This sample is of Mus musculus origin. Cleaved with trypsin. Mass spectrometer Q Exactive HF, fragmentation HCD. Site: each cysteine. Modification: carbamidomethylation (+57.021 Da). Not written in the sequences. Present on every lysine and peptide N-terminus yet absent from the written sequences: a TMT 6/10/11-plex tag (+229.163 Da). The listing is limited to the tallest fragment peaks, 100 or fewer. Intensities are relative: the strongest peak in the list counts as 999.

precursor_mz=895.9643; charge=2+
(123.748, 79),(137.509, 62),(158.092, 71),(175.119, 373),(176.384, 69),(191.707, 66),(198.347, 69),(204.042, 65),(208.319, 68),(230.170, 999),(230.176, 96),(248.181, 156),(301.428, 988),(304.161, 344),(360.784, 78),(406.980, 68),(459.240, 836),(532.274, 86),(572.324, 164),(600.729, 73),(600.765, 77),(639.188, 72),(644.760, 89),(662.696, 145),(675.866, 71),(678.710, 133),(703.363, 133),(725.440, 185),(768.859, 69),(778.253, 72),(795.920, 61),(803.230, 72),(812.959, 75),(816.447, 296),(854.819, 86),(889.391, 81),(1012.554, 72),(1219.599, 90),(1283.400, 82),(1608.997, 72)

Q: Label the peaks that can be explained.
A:
| m/z | ion |
|---|---|
| 175.119 | y1 +R |
| 304.161 | y2 +E |
| 532.274 | y4 +VE |
| 1219.599 | y10 |
| 459.240 | b2 +ND |
| 572.324 | b3 +I |
| 703.363 | b4 +M |
| 816.447 | b5 +L |
| 158.092 | y1-NH3 |
| 230.170 | intact tag |

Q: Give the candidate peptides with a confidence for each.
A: NDIMLVQSEVEER
Match confidence: 99%
Other contenders: none close

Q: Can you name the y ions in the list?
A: y1, y2, y4 and y10.